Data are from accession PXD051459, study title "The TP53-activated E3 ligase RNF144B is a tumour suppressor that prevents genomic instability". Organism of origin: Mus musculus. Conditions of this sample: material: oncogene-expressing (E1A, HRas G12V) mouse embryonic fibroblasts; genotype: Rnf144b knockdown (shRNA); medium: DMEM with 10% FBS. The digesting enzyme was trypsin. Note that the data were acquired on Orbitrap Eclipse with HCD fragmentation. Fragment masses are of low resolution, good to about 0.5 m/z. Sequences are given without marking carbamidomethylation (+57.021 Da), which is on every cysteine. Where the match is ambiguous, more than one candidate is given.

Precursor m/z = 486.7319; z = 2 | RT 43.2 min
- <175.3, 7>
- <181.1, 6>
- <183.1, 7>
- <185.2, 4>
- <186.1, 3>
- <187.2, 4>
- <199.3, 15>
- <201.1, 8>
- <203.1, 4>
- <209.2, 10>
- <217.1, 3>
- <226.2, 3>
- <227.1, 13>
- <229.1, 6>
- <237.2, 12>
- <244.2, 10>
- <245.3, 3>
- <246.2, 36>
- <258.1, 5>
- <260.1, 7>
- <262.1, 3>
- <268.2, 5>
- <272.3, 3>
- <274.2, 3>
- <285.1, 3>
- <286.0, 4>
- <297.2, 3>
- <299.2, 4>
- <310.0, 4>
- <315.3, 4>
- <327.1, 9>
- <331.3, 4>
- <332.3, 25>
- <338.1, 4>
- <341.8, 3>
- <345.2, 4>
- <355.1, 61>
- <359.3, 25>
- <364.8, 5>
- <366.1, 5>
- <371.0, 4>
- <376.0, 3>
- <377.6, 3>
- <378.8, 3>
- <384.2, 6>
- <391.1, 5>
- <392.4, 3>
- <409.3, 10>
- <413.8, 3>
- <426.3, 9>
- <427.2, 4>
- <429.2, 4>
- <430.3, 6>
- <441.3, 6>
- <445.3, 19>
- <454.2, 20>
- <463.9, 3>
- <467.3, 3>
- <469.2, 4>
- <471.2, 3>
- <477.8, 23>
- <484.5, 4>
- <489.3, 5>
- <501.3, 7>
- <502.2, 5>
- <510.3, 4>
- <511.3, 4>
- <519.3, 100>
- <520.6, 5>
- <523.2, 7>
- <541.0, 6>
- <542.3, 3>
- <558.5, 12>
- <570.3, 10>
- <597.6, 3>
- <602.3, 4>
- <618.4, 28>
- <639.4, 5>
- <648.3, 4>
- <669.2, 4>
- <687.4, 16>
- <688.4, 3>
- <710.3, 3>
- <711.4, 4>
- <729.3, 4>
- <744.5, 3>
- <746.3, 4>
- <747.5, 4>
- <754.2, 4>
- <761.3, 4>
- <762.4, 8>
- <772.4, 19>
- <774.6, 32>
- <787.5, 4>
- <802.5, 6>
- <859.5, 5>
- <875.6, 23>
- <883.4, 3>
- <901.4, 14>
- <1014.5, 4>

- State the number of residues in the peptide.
  Its length is 8 residues.

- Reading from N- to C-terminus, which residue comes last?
  The residue is arginine (R).

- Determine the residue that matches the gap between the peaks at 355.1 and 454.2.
  The difference is 99.1, which corresponds to valine (V), residue mass 99.1.

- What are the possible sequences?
  [Gln->pyro-Glu]-QDQVCIAR
Posterior probability: 99%

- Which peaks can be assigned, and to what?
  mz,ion
209.2,b2-18
227.1,b2
229.1,y2-17
246.2,y2
327.1,a3
338.1,b3-17
355.1,b3
359.3,y3
454.2,b4
477.8,p-18(2+)
519.3,y4
618.4,y5
710.3,b6-17

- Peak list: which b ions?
  b2, b3 and b4.

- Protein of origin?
  Eukaryotic peptide chain release factor GTP-binding subunit ERF3B (Gspt2, Q149F3), residues 582 to 589; the same sequence is also encoded elsewhere (other genes: 1).

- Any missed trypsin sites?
  None present.